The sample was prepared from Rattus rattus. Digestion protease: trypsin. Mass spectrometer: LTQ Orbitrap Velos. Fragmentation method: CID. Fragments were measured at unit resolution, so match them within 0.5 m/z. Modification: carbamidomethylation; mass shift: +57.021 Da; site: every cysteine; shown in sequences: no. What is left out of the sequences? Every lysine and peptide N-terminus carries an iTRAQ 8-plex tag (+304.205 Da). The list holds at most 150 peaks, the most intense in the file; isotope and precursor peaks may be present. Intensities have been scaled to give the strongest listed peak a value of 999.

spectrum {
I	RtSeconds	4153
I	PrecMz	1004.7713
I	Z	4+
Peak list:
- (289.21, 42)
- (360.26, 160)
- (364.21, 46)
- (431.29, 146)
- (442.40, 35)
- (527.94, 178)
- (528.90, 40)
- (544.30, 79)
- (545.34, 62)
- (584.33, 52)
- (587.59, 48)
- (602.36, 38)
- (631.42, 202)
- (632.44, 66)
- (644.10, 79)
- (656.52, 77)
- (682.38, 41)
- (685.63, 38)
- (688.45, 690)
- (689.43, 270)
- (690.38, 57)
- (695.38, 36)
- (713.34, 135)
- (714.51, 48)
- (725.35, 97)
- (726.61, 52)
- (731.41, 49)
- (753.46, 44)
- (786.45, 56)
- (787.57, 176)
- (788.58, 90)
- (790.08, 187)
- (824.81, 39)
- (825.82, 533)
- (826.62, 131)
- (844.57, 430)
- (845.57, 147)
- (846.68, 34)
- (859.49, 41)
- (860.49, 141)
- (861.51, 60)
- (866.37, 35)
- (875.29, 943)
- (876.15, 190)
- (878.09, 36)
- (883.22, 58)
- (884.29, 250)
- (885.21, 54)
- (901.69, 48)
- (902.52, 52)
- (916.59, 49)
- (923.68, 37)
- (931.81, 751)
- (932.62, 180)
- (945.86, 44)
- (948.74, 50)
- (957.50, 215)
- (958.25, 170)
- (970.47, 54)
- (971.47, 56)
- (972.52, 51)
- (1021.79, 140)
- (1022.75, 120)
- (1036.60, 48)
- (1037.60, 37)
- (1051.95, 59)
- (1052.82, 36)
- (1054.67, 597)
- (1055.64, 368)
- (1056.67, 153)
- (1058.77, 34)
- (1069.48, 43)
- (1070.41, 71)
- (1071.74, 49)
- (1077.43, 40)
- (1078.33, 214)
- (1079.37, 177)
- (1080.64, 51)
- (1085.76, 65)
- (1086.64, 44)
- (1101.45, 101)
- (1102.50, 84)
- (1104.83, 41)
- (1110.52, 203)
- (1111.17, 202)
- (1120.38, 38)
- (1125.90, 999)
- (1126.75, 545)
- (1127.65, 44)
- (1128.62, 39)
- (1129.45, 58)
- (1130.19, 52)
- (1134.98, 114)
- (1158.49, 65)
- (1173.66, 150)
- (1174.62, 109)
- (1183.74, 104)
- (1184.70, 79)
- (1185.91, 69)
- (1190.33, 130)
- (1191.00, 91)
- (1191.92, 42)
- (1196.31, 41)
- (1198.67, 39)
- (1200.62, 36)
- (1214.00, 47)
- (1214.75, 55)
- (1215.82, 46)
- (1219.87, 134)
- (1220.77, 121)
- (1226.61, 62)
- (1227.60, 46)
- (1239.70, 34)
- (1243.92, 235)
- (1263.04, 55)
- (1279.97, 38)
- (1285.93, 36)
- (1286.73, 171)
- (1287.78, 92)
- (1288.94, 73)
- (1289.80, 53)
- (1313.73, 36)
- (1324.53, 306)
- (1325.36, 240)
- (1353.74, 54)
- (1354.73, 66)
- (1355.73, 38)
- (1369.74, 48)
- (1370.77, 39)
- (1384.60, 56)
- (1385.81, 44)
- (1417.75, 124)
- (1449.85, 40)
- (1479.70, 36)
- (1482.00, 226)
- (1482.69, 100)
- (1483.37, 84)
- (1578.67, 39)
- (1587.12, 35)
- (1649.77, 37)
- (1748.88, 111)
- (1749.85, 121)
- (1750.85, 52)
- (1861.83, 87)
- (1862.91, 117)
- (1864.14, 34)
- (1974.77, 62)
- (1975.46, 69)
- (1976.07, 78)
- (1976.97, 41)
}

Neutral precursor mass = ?
4015.056 Da, where the mass equals 4 times (m/z − 1.00728).

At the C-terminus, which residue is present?
Residue: arginine (R).

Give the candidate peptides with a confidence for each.
GLDYYTGVIYEAVLLQM(+15.99)PTQAGEEPLGVGSIAAGGR, probability 99%

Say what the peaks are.
- y3 +GGR, 289.21
- y4 +A, 360.26
- y5 +A, 431.29
- y6 +I, 544.30
- y7 +S, 631.42
- y8 +G, 688.45
- y9 +V, 787.57
- y10 +G, 844.57
- y12 +PL, 1054.67
- y12^2, 527.94
- y13 +E, 1183.74
- y15 +GE, 1369.74
- y19^2, 884.29
- y21^2 +QM(+15.99), 1021.79
- y22^2 +L, 1078.33
- y23^2 +L, 1134.98
- y25^2 +AV, 1219.87
- b4, 753.46
- b5 +Y, 916.59
- b8 +TGV, 1173.66
- b9 +I, 1286.73
- b10 +Y, 1449.85
- b11^2 +E, 790.08
- b13 +AV, 1748.88
- b14^2 +L, 931.81
- b21^2, 1324.53
- b24^2 +GEE, 1482.00
- y12-18, 1036.60
- b13^2 or y19-18^2, 875.29
- y20^2 or y11, 957.50
- b17^2 or y23-18^2, 1125.90
- y7 iso1, 632.44
- y8 iso1, 689.43
- y9 iso1, 788.58
- y10 iso1, 845.57
- y12 iso1, 1055.64
- b8 iso1, 1174.62
- y13 iso1, 1184.70
- b9 iso1, 1287.78
- y15 iso1, 1370.77
- b13 iso1, 1749.85

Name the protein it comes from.
Histidine--tRNA ligase, cytoplasmic (Hars1, Q4QQV4, Rattus norvegicus), residues 327 to 362.

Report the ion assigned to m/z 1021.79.
That's y21^2 at m/z 1021.79, in other words the last 21 residues (QMPTQAGEEPLGVGSIAAGGR), charge 2+.

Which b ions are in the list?
b4, b5, b8, b9, b10, b11, b13, b14, b21 and b24.